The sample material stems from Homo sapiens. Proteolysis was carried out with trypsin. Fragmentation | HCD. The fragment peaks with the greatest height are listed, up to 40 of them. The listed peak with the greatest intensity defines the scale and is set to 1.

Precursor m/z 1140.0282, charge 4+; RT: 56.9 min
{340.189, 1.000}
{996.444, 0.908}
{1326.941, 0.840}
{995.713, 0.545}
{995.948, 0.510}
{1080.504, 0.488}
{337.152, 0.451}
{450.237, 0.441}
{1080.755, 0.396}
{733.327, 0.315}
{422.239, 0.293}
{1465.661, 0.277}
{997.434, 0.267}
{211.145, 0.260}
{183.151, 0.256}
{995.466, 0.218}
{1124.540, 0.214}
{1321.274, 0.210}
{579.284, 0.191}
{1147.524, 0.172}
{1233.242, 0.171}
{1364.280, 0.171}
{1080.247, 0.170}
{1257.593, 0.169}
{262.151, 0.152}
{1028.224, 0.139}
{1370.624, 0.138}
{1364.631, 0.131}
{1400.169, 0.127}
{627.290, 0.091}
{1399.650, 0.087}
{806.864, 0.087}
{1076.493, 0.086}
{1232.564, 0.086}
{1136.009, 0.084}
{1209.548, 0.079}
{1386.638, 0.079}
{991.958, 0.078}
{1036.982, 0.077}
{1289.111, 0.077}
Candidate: (pyro)-QQPLEPGEAALHSDSQDGHQMALLNFFFPDEKPYSEEESR (90%)
Mods: cyclisation to pyroglutamate on the N-terminus
Molecular formula: C200H290N52O69S
Error: +7.3 ppm
Bonds covered: 14 of 39
From protein: Ectodysplasin-A (EDA, Q92838)
Location: 113-152
Observed mass: 4556.084 Da
What each peak is:
m/z 340.189: PLE internal
m/z 996.444: y8
m/z 1326.941: y35+++
m/z 1080.504: y38++++ iso1
m/z 337.152: b3
m/z 450.237: b4
m/z 1080.755: y38++++ iso2
m/z 733.327: y12++
m/z 422.239: a4
m/z 1465.661: y12
m/z 211.145: PL internal
m/z 183.151: PL-CO internal
m/z 1124.540: y9
m/z 579.284: b5
m/z 1147.524: y29+++
m/z 1080.247: y38++++
m/z 262.151: y2
m/z 627.290: y10++
m/z 1399.650: b26++
m/z 806.864: y13++
m/z 1232.564: y32+++
m/z 1289.111: y21++